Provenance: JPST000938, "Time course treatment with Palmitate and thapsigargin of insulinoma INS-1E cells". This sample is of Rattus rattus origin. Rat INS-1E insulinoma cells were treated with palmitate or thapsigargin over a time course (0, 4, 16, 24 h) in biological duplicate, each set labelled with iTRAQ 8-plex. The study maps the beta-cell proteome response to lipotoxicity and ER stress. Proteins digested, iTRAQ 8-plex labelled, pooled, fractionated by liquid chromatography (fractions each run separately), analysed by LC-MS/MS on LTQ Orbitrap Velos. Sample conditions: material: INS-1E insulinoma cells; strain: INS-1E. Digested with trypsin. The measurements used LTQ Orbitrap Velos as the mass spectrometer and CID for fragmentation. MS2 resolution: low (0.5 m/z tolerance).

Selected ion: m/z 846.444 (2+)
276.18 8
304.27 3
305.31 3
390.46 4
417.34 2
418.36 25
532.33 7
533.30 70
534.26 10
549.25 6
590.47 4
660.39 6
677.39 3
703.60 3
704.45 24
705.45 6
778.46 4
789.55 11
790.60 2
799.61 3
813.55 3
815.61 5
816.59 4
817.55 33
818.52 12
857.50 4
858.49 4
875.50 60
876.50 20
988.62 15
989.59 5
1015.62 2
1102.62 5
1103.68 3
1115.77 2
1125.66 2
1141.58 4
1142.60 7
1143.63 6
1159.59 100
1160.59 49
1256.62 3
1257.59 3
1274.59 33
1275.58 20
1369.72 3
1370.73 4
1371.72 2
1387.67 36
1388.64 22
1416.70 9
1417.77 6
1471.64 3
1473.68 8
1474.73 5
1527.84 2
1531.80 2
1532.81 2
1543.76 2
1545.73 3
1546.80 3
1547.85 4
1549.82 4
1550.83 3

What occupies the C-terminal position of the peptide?
Arginine, symbol R.

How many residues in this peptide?
13 residues in total.

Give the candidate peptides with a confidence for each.
* [+304.2054]-LDGNLPTQSGETR: 99%

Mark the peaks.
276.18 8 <y2>
304.27 3 <unassigned>
305.31 3 <unassigned>
390.46 4 <a1>
417.34 2 <unassigned>
418.36 25 <b1>
532.33 7 <y5-NH3>
533.30 70 <b2>
534.26 10 <b2 M+1>
549.25 6 <y5>
590.47 4 <b3>
660.39 6 <y6-NH3>
677.39 3 <y6>
703.60 3 <unassigned>
704.45 24 <b4>
705.45 6 <b4 M+1>
778.46 4 <y7>
789.55 11 <a5>
790.60 2 <unassigned>
799.61 3 <b5-H2O>
813.55 3 <unassigned>
815.61 5 <unassigned>
816.59 4 <unassigned>
817.55 33 <b5>
818.52 12 <b5 M+1>
857.50 4 <y8-H2O>
858.49 4 <unassigned>
875.50 60 <y8>
876.50 20 <y8 M+1>
988.62 15 <y9>
989.59 5 <y9 M+1>
1015.62 2 <b7>
1102.62 5 <y10>
1103.68 3 <y10 M+1>
1115.77 2 <unassigned>
1125.66 2 <b8-H2O>
1141.58 4 <y11-H2O>
1142.60 7 <y11-NH3>
1143.63 6 <b8>
1159.59 100 <y11>
1160.59 49 <y11 M+1>
1256.62 3 <y12-H2O>
1257.59 3 <y12-NH3>
1274.59 33 <y12>
1275.58 20 <y12 M+1>
1369.72 3 <unassigned>
1370.73 4 <unassigned>
1371.72 2 <unassigned>
1387.67 36 <unassigned>
1388.64 22 <unassigned>
1416.70 9 <b11>
1417.77 6 <b11 M+1>
1471.64 3 <unassigned>
1473.68 8 <unassigned>
1474.73 5 <unassigned>
1527.84 2 <unassigned>
1531.80 2 <unassigned>
1532.81 2 <unassigned>
1543.76 2 <unassigned>
1545.73 3 <unassigned>
1546.80 3 <unassigned>
1547.85 4 <unassigned>
1549.82 4 <unassigned>
1550.83 3 <unassigned>